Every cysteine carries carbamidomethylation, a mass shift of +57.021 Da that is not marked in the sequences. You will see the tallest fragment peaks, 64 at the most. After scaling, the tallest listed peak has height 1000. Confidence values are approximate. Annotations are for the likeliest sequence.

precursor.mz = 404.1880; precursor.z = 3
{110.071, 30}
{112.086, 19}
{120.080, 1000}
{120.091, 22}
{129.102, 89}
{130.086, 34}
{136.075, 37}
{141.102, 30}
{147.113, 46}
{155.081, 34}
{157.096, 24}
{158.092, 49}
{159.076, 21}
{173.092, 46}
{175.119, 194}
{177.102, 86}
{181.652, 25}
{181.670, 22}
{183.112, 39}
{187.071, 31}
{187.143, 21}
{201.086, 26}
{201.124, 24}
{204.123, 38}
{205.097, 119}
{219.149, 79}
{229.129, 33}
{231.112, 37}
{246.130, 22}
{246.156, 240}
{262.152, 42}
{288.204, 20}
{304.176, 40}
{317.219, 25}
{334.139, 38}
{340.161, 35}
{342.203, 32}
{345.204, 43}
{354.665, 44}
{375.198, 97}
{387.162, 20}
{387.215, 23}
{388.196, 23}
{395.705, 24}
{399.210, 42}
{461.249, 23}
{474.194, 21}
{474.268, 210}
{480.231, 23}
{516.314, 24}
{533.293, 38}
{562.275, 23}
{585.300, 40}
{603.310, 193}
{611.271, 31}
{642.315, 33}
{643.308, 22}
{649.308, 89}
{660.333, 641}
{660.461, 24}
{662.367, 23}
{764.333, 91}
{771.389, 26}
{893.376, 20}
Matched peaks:
y1 +R	175.119
y2 +S	262.152
y3 +H	399.210
y4 +Y	562.275
y5 +S	649.308
y6 +D	764.333
y7 +E	893.376
y1-17	158.092
y8-17^2+	474.194
b2-18	229.129
a2	219.149
H immonium	110.071
R-17 immonium	112.086
F immonium	120.080
Y immonium	136.075
Peptide: FVAEDSYHSR [99%]
Modified residues: none; Calculated monoisotopic mass: 1209.5415 Da; Precursor error: +0.6 ppm; Intensity explained: 38%; Bonds covered: 7 of 9; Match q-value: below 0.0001; Source protein: Possible flavoprotein (Rv1817, Q50616); Position in protein: 308-317; Neutral mass: 1209.542 Da
Likely co-fragmented peptide: FGEVEAR/2 at m/z 404.20, with b2 205.097, y2 246.156, b3 334.139, y3 375.198, y4 474.268, y5 603.310, y6 660.333

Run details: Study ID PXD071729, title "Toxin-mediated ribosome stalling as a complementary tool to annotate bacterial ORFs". Material from Mycobacterium tuberculosis H37Rv was analysed. The peptides come from proteins digested with trypsin. Analysis was carried out on Orbitrap Eclipse.